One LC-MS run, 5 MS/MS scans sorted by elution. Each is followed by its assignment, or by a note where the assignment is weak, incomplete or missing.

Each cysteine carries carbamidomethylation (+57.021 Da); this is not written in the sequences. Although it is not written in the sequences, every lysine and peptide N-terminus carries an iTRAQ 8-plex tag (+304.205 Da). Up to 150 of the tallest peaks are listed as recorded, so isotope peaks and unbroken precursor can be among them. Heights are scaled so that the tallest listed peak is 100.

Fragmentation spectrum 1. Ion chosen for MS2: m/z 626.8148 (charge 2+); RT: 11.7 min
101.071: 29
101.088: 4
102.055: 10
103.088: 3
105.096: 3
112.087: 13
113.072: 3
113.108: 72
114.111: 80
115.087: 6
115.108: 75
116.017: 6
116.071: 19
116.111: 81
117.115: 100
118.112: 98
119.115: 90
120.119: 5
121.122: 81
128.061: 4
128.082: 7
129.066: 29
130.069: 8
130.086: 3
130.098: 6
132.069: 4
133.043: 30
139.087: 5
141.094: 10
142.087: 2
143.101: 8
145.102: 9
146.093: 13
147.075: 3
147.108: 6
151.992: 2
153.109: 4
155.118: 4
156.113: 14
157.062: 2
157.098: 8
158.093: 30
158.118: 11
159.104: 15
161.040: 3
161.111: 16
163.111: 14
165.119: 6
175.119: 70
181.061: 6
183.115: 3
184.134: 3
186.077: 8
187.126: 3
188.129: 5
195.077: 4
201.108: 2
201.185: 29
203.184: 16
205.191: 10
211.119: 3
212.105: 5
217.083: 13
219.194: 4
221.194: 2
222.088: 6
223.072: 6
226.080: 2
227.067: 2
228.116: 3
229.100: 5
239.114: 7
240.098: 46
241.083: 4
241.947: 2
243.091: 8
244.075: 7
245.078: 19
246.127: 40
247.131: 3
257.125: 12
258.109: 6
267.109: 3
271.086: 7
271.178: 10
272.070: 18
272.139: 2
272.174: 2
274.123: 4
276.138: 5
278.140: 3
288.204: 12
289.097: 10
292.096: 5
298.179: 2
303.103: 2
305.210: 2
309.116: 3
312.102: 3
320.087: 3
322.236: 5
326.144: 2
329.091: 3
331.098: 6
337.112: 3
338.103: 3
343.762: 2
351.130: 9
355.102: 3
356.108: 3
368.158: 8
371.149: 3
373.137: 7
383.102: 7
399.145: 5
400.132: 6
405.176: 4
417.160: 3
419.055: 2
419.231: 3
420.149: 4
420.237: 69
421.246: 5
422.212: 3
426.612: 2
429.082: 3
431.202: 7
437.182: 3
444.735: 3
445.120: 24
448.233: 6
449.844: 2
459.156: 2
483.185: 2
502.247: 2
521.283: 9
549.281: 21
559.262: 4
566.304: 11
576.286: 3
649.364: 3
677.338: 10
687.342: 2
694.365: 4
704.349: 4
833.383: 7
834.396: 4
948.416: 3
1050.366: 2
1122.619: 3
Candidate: DEQQCLR (0.90)
Modified residues: only the fixed ones; Precursor error: -2.7 ppm
What each peak is: imm. Q (101.07); imm. E (102.06); imm. R-NH3 (112.09); tag reporter (113.11); tag reporter (114.11); tag reporter (115.11); tag reporter (116.11); tag reporter (117.12); tag reporter (118.11); tag reporter (119.12); tag reporter (120.12); tag reporter (121.12); imm. C(cam) (133.04); y1-NH3 (158.09); y1 (175.12); y2-NH3 (271.18); y2 (288.20); intact tag (305.21); int. QQC (417.16); b1 (420.24); b1 M+1 (421.25); y3-NH3 (431.20); y3 (448.23); a2 (521.28); b2 (549.28); y4-NH3 (559.26); y4 (576.29); b3 (677.34); y5 (704.35); y6 (833.38); y6 M+1 (834.40)

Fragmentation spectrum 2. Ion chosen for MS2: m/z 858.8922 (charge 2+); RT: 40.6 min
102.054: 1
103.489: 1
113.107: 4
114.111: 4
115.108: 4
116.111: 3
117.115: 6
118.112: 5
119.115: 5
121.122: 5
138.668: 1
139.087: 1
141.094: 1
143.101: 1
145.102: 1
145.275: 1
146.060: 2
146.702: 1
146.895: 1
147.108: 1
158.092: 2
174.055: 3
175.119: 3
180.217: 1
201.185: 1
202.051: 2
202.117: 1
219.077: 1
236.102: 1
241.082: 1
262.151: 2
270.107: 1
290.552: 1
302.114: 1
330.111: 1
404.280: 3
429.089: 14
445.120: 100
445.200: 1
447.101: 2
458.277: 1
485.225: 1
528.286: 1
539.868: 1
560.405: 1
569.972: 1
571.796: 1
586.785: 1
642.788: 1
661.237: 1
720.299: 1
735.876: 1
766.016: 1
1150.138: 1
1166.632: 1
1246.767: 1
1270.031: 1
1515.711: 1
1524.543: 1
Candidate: no confident match

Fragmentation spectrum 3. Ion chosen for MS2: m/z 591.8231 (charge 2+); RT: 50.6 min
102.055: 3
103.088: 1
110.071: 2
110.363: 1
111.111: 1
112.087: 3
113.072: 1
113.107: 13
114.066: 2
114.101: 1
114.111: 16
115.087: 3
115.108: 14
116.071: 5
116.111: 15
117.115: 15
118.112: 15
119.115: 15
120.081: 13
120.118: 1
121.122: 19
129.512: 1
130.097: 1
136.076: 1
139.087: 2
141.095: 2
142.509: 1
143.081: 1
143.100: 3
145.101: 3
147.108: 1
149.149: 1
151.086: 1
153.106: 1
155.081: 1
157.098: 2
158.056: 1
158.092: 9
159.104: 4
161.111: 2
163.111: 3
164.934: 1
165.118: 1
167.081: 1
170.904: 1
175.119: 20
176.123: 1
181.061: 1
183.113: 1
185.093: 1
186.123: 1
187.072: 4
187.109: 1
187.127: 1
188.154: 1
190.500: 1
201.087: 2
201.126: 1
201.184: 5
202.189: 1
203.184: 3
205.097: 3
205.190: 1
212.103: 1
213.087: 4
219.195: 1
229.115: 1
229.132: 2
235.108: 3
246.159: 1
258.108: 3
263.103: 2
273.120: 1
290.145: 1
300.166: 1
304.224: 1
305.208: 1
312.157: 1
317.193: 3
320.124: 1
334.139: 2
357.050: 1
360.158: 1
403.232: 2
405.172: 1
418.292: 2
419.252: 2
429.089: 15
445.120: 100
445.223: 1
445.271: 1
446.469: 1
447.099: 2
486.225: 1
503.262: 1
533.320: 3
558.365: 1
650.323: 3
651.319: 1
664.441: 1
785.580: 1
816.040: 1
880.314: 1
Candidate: none found

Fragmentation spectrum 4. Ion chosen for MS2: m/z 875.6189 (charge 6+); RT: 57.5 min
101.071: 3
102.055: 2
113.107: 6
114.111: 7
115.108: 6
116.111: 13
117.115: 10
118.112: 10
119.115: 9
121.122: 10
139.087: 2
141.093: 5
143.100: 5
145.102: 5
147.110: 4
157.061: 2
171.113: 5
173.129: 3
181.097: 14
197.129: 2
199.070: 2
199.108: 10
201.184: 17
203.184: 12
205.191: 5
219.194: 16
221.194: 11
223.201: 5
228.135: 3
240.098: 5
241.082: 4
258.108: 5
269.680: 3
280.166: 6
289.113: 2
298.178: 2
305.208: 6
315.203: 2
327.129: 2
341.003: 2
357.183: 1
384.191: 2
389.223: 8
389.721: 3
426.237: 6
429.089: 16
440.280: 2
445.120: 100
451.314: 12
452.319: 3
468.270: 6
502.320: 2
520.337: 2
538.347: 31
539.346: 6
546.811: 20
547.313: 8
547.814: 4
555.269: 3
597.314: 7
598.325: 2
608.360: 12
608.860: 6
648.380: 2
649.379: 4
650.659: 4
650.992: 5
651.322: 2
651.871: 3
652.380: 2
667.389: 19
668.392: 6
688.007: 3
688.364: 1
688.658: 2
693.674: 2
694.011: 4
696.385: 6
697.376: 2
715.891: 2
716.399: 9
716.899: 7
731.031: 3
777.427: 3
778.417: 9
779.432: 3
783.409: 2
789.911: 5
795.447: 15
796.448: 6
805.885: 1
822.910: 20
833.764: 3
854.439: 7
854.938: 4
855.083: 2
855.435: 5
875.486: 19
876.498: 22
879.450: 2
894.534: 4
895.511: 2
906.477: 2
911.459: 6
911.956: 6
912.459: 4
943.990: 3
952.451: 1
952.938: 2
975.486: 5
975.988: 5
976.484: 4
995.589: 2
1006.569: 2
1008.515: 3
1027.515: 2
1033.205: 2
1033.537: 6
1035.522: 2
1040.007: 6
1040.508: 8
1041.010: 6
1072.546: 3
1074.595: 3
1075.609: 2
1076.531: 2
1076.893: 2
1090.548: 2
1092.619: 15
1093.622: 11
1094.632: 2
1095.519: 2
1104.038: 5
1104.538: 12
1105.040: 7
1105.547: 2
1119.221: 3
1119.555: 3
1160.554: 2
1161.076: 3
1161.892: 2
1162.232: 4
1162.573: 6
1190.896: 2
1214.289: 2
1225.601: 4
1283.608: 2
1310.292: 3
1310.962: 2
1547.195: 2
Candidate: unknown

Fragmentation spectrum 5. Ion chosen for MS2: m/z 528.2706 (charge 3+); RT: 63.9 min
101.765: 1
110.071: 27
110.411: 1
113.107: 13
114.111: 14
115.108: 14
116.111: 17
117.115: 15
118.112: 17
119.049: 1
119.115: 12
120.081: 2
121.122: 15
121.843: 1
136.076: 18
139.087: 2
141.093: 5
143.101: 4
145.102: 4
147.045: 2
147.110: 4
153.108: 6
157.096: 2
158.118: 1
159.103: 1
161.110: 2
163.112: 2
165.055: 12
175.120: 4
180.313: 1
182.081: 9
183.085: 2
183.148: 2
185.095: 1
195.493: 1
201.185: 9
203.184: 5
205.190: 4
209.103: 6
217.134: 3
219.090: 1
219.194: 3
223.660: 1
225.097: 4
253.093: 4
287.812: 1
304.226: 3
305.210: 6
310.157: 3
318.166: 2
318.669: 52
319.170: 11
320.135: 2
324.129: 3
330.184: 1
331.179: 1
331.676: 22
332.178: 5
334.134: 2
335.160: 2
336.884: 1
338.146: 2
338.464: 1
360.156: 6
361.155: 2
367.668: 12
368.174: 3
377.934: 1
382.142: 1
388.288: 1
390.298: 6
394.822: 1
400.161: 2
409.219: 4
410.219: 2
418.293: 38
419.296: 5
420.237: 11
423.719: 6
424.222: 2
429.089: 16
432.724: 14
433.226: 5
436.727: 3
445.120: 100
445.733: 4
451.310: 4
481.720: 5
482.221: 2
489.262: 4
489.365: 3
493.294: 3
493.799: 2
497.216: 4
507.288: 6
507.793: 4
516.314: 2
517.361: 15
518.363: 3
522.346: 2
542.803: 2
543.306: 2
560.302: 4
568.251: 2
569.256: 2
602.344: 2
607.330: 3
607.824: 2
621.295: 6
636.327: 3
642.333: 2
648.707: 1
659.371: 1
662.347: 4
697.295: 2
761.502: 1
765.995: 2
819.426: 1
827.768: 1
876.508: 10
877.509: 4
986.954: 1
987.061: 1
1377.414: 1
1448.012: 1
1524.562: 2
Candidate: unknown

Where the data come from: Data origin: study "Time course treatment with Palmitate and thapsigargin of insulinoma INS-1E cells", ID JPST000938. Source species: Rattus rattus. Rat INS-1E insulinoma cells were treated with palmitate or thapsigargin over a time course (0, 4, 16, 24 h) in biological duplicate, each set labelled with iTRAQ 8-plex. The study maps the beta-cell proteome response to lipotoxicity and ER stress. Experimental condition: material: INS-1E insulinoma cells; strain: INS-1E. Cleavage enzyme: trypsin. Spectra were recorded on LTQ Orbitrap Velos using HCD fragmentation.